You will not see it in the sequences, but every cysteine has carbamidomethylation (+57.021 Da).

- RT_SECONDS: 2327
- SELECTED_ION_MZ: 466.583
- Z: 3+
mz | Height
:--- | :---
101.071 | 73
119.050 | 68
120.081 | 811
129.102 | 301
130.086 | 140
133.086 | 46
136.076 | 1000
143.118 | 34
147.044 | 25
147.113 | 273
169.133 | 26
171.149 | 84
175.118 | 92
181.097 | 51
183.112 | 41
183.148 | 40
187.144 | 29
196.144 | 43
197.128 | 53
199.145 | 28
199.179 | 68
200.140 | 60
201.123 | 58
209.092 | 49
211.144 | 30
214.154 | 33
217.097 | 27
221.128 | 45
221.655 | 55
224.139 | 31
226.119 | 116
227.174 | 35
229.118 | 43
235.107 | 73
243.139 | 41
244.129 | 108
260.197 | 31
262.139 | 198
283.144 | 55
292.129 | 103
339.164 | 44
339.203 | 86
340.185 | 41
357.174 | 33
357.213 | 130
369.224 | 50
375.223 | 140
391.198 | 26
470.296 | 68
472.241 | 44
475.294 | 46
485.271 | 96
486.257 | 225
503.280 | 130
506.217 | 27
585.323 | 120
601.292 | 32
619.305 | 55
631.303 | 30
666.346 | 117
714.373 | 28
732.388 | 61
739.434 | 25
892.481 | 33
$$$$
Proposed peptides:
  DKLIDFYQLDK | 0.99
PTMs: none
Share of listed intensity explained: 74%
Backbone bonds with an ion: 9 of 10
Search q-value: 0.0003
Source protein: Complement C3 (LOC106569365, A0A1S3LZ12)
Position in protein: 1413-1423
Organism: Salmo salar
Order not shown by the fragments: D1-K2
Peaks accounted for:
mz,ion
101.071,Imm-Q
120.081,Imm-F
129.102,y1-H2O
130.086,y1-NH3
136.076,Imm-Y
147.113,y1
199.179,internal-LI-CO
201.123,internal-ID-CO
226.119,b2-H2O
227.174,internal-LI
229.118,internal-ID
243.139,y4-H2O 2+
244.129,b2
262.139,y2
292.129,internal-YQ
339.203,b3-H2O
340.185,b3-NH3
357.174,internal-QLD
357.213,b3
375.223,y3
470.296,b4
485.271,y4-H2O
486.257,y4-NH3
503.280,y4
585.323,b5
666.346,y5
732.388,b6

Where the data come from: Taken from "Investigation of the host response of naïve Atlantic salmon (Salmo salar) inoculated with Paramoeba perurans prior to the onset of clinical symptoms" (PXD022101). The sample originates from Salmo salar. Protease for the digest: trypsin. The spectra come from Q Exactive, and fragmentation was by HCD.